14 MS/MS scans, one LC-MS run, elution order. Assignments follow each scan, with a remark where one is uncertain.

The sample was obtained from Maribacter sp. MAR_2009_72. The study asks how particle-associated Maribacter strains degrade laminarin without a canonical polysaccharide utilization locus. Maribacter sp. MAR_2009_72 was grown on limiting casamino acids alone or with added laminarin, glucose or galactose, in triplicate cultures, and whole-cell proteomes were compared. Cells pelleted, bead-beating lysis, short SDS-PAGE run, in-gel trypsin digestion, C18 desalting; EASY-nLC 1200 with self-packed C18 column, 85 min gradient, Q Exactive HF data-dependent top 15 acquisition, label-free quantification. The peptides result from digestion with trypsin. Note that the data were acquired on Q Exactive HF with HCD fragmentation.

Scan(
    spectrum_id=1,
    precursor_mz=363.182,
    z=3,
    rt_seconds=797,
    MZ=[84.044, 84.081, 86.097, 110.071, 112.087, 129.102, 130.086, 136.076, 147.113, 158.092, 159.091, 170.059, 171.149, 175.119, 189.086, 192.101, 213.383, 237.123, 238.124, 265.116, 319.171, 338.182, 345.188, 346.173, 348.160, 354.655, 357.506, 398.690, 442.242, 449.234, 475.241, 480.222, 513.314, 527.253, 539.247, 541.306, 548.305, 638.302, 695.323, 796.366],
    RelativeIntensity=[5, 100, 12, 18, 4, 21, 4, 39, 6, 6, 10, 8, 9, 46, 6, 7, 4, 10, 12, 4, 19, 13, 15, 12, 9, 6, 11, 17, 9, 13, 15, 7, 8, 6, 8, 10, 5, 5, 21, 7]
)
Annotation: 84.081 immonium K-NH3, 175.119 y1, 136.076 immonium Y, 695.323 y5, 110.071 immonium H, 398.690 y6(2+), 475.241 y3, 338.182 y2, 238.124 y3(2+), 357.506 precursor-NH3(3+), 796.366 y6, 480.222 y7(2+), 158.092 y1-NH3, 638.302 y4, 112.087 immonium R-NH3
Ranked matches:
  KYTGYHYR	near certain, 99%
Looks chimeric with: ERVGVVTSNK (3+), giving 147.113 y1, 442.242 b4, 449.234 y4, 541.306 b5, 548.305 y5

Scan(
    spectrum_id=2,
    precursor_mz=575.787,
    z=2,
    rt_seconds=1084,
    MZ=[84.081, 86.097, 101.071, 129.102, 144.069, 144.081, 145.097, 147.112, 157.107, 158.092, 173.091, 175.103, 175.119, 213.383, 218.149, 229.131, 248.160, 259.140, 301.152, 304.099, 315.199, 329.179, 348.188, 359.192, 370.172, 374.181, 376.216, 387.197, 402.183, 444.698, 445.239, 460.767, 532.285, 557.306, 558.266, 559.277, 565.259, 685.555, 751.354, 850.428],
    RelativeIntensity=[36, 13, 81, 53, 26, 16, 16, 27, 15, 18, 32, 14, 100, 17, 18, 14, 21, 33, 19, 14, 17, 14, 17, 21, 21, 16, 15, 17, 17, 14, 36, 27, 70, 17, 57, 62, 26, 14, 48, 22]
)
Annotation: 175.119 y1, 101.071 immonium Q, 751.354 y7, 173.091 b2, 565.259 y5, 850.428 y8, 301.152 b3, 158.092 y1-NH3, 145.097 a2, 157.107 y1-H2O
Ranked matches:
  TAQVSVTSSDR	very likely, 85%

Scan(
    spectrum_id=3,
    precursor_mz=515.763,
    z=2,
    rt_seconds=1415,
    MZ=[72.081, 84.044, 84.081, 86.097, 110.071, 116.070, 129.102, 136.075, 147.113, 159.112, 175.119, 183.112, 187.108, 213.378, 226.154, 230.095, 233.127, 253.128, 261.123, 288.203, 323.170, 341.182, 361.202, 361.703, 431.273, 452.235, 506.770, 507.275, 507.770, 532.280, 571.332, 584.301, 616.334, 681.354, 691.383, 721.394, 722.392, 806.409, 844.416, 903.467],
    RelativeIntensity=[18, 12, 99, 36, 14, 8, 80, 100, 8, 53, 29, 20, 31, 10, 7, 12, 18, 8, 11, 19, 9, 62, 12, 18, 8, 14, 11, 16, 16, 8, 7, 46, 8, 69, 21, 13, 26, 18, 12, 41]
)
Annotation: 136.075 immonium Y, 84.081 immonium K-NH3, 129.102 y1-H2O, 681.354 y6, 341.182 y6(2+), 159.112 a2, 584.301 y5, 187.108 b2, 72.081 immonium V, 84.044 immonium E-H2O, 844.416 y7, 147.113 y1, 226.154 y2-H2O
Ranked matches:
  SVYPPENPK	near certain, 98%

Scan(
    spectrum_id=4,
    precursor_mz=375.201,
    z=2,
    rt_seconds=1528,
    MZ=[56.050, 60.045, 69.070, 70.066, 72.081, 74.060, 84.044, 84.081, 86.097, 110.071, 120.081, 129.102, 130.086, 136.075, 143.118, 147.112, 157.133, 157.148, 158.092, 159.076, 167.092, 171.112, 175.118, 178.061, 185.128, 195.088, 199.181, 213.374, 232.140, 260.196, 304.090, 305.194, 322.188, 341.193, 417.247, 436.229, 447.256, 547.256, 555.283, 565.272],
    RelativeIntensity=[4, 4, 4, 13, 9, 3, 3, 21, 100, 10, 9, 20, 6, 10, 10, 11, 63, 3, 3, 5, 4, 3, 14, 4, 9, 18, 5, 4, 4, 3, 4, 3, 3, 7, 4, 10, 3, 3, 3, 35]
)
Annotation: -
Ranked matches: no reliable match

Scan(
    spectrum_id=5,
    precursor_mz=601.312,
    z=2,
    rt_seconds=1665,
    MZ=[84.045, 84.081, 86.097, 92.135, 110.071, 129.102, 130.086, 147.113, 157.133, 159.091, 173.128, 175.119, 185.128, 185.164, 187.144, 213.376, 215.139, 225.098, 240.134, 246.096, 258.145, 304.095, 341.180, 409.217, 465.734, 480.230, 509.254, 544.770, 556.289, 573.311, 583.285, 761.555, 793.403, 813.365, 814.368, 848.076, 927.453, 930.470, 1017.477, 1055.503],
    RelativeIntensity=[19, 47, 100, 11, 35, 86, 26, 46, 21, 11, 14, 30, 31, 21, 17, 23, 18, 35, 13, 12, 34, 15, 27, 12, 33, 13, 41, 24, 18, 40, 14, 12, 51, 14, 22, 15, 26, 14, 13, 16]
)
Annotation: 86.097 immonium L/I, 129.102 y1-H2O, 793.403 y6, 84.081 immonium K-NH3, 147.113 y1, 110.071 immonium H, 258.145 y2-NH3, 465.734 y7(2+), 130.086 y1-NH3, 927.453 b8, 544.770 y9(2+), 814.368 b7, 84.045 immonium E-H2O, 556.289 b5, 1055.503 b9, 930.470 y7, 173.128 a2, 409.217 b4
Ranked matches:
  ISAHFEELQK	very likely, 95%

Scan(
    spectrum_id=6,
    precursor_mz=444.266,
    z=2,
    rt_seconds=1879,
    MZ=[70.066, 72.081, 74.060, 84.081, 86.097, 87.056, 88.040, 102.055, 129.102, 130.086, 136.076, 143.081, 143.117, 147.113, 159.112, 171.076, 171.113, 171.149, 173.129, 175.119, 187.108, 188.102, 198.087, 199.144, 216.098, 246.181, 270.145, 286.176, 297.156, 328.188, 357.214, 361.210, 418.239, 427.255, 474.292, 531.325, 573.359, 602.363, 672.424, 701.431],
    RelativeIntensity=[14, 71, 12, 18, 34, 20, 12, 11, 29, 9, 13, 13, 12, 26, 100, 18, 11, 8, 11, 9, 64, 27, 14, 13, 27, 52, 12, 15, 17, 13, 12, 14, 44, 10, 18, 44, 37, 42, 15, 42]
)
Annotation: 72.081 immonium V, 246.181 y2, 573.359 y5, 86.097 immonium L/I, 129.102 y1-H2O, 216.098 b2, 188.102 a2, 147.113 y1, 87.056 a1, 84.081 immonium K-NH3, 474.292 y4, 297.156 b3-H2O, 672.424 y6, 198.087 b2-H2O, 361.210 y3, 328.188 int VID, 74.060 immonium T, 88.040 immonium D, 427.255 int VVID, 130.086 y1-NH3
Ranked matches:
  NTVVIDVK	very likely, 90%

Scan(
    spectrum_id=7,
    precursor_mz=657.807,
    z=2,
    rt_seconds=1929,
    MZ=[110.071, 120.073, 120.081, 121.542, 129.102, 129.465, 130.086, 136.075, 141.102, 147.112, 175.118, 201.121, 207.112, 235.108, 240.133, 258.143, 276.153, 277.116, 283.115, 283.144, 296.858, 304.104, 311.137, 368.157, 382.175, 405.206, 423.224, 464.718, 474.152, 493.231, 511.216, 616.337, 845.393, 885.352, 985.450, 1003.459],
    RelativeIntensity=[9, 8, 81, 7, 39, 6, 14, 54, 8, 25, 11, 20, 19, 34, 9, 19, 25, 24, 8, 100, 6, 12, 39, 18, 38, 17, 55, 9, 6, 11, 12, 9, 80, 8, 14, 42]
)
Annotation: -
Ranked matches: no confident match

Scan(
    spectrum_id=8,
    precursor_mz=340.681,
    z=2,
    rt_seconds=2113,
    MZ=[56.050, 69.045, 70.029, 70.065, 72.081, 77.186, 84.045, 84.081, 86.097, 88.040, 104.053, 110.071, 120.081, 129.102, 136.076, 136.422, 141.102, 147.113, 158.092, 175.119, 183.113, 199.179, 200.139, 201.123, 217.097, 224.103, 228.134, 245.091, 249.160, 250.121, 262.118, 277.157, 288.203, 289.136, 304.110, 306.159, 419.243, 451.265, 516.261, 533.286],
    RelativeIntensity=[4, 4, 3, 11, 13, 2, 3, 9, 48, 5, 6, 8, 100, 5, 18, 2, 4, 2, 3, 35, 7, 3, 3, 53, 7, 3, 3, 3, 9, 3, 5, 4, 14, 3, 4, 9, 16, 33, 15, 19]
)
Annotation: -
Ranked matches: no peptide assigned

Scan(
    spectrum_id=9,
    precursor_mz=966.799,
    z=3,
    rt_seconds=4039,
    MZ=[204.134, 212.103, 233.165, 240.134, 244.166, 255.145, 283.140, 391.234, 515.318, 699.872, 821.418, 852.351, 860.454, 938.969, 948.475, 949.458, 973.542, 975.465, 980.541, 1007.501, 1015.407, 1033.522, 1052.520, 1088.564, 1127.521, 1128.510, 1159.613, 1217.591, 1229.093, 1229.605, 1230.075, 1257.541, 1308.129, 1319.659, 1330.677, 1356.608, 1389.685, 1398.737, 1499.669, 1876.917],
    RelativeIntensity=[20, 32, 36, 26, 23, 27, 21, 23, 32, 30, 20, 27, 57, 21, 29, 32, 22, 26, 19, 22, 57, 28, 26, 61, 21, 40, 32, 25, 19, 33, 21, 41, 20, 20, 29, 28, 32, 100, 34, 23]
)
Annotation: -
Ranked matches: unassigned

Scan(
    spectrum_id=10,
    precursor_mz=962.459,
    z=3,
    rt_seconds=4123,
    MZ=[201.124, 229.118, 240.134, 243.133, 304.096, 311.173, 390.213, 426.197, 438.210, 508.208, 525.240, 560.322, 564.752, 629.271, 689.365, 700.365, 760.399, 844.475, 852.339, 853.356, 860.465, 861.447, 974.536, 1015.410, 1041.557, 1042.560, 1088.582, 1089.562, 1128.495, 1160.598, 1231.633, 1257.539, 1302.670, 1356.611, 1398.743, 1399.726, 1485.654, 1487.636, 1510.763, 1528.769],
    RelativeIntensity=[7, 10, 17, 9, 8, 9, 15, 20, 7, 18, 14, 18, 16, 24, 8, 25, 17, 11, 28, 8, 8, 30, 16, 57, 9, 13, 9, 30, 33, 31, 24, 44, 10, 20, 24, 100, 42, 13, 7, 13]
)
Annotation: -
Ranked matches: none found

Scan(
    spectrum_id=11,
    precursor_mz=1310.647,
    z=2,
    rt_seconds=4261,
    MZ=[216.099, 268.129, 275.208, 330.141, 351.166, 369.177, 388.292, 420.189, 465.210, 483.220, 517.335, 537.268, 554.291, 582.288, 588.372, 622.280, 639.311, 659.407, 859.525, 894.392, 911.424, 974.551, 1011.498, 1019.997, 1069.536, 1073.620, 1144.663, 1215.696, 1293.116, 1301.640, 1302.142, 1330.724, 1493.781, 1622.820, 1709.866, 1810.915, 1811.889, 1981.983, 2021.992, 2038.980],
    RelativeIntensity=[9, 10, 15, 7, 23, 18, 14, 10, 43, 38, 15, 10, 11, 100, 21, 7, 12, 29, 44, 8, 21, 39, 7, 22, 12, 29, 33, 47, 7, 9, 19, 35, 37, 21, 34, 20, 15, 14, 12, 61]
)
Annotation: -
Ranked matches: unassigned

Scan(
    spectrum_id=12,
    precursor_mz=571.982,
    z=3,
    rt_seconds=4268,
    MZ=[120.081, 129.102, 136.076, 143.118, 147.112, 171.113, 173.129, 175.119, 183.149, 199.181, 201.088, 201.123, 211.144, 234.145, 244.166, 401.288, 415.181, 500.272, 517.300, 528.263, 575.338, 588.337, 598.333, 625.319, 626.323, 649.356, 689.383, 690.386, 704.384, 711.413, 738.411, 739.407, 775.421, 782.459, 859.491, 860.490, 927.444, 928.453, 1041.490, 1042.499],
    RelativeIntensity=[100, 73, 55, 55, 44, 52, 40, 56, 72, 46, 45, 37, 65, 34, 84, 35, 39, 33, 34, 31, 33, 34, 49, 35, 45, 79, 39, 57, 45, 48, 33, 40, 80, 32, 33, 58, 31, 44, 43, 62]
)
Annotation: 775.421 y7, 129.102 a2, 704.384 y6, 147.112 y1, 234.145 y2, 575.338 y5
Ranked matches:
  VGEPISSGIVAEVLESK	very likely, 90%
Looks chimeric with: LGEDIPIIGLTATATPK (3+), giving 171.113 b2, 244.166 y2, 415.181 b4, 517.300 y5, 528.263 b5, 588.337 y6, 625.319 b6, 689.383 y7, 859.491 y9

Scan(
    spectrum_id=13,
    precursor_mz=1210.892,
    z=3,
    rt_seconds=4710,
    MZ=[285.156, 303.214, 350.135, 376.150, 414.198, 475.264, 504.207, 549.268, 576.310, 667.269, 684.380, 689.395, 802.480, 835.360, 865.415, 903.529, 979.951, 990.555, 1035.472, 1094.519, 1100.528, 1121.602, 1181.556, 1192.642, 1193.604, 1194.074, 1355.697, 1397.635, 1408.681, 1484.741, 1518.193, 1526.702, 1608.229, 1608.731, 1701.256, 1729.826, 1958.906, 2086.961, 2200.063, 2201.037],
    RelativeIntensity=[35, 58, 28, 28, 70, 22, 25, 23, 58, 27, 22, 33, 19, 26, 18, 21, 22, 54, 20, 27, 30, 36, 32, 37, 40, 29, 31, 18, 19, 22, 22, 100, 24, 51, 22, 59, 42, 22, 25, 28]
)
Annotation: -
Ranked matches: no confident match

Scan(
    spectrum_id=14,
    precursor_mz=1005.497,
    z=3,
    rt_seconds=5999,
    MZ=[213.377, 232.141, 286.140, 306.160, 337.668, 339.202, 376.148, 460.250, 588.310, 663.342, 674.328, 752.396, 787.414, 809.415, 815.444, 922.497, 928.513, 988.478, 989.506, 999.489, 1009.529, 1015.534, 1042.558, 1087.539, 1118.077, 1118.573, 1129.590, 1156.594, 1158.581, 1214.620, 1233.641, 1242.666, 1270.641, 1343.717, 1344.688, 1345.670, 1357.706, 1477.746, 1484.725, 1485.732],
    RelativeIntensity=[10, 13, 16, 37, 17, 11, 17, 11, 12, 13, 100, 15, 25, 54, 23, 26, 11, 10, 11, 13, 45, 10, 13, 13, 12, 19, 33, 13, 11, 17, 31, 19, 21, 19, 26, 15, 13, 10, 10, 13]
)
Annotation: 809.415 y8, 1009.529 y10, 922.497 y9, 1270.641 y12, 286.140 b3, 752.396 y7, 999.489 precursor-H2O(3+), 1485.732 y14 13C, 1087.539 b10, 1156.594 y11, 988.478 b9, 1484.725 y14
Ranked matches:
  GVEVDLNFNVVNTEDVNFSIGGNFSTVK	very likely, 90%